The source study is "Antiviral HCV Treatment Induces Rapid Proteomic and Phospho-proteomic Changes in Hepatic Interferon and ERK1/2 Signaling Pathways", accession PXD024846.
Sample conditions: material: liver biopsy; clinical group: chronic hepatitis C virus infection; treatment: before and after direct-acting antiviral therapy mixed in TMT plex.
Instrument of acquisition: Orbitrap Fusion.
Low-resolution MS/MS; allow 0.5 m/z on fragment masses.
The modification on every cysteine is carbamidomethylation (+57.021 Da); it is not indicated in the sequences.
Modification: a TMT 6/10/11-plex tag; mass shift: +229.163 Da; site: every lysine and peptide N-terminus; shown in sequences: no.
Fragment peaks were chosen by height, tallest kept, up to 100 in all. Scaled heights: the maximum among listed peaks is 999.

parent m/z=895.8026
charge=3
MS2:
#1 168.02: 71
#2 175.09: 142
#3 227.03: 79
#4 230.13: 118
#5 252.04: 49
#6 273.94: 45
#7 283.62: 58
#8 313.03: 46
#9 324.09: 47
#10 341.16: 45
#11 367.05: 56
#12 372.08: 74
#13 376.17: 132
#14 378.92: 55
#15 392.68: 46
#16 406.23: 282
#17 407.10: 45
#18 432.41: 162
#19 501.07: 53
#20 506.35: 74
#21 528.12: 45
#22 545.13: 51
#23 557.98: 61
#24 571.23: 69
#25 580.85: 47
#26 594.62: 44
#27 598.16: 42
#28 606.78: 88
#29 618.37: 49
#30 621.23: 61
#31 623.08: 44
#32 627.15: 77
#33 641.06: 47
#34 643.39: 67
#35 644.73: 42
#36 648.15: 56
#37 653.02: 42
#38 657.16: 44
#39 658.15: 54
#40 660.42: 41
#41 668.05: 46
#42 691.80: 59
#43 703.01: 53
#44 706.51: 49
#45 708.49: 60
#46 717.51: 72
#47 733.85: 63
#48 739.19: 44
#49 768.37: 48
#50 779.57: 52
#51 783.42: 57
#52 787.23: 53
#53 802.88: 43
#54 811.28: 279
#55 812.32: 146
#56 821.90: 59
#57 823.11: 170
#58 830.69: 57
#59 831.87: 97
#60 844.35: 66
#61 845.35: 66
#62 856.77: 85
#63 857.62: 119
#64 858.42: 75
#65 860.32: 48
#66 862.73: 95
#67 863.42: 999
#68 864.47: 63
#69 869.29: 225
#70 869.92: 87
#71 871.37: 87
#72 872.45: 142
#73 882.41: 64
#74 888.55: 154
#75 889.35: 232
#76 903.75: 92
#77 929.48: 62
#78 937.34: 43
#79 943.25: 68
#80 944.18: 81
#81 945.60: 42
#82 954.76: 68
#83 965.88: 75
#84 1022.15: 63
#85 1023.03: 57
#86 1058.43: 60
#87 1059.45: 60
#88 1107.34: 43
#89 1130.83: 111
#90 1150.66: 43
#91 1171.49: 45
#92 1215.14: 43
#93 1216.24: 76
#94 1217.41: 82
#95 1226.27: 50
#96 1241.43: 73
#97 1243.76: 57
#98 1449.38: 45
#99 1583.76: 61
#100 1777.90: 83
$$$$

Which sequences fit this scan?
EGLRGS(ph)PPGPQELDVWLLGTVR - 99%

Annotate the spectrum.
| m/z | ion |
|---|---|
| 175.09 | y1 |
| 406.23 | b6-H3PO4++ |
| 432.41 | y4 |
| 811.28 | b6-H3PO4 |
| 812.32 | b6-H3PO4 iso1 |
| 823.11 | b14-H3PO4++ |
| 831.87 | y15-H2O++ or y15-NH3++ |
| 863.42 | precursor-H3PO4+++ |
| 889.35 | y16++ |
| 1022.15 | b17-H3PO4++ |
| 1107.34 | b19-H3PO4++ |

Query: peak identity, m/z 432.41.
You are looking at y4 at m/z 432.41, which corresponds to the last 4 residues (GTVR), charge 1+.